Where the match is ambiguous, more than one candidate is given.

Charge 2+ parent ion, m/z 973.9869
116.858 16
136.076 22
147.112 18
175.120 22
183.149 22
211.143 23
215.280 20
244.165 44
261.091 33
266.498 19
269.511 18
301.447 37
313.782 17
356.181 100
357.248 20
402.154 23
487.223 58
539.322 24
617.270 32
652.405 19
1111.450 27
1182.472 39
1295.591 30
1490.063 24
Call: IPLSQLLASEDMTMNQR (prob. 90%)
Bond coverage: 6 of 16
Order taken from the database: I1-P2, L3-Q5, S9-Q16
Labelled peaks:
* 175.120 = y1
* 1111.450 = y9
* 1182.472 = y10
* 1295.591 = y11
* 211.143 = b2
* 539.322 = b5
* 652.405 = b6
* 183.149 = a2

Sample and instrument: Organism(s): Sus scrofa domesticus. Peptides were produced with trypsin as the protease. The measurements used Q Exactive HF as the mass spectrometer and HCD for fragmentation.